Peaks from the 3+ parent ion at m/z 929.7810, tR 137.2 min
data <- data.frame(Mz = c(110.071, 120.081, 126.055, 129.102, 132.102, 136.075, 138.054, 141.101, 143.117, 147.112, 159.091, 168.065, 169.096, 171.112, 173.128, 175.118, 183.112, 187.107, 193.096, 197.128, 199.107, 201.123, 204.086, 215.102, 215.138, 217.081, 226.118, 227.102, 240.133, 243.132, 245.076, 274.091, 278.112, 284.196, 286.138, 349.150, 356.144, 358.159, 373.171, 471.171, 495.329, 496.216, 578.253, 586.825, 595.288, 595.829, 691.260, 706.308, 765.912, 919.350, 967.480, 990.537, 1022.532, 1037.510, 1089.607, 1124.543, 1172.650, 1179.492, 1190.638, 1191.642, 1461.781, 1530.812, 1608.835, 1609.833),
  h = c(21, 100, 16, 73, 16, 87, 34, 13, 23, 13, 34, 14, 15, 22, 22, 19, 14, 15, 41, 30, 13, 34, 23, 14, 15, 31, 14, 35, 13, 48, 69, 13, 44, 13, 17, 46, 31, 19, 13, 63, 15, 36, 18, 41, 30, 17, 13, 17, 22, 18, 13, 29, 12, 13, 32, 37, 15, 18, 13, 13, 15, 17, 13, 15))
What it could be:
- [Carbamidomethyl]-YGAFVKPAVVTVGDFPEEDYGLDEI - 0.35
Neutral mass: 2786.321 Da
Peak assignments: y1+ 132.102 | y10+ 1179.492 | b2+ 278.112 | b3+ 349.150 | b4+ 496.216 | b5+ 595.288 | b9+ 990.537 | b10+ 1089.607 | b11++ 595.829 | b14+ 1461.781 | b15+ 1608.835 | y2-H2O+ 243.132 | y3-H2O+ 358.159 | b11-H2O+ 1172.650 | b11-H2O++ 586.825 | a1+ 193.096 | int(GLD) 286.138 | int(PEE) 356.144 | int(TVGD) 373.171 | int(PEED) 471.171 | imm F 120.081 | imm Y 136.075 | b15+ M+1 1609.833

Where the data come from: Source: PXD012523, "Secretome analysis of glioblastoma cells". Sampled organism(s): Homo sapiens. Conditions of this sample: strain: LN308 glioblastoma cell line; material: conditioned medium (secretome); medium: serum-free DMEM; extract: ethanol-precipitated proteins, tryptic digest. For digestion, trypsin was used. Instrument used: Q Exactive. Fragmentation used: HCD.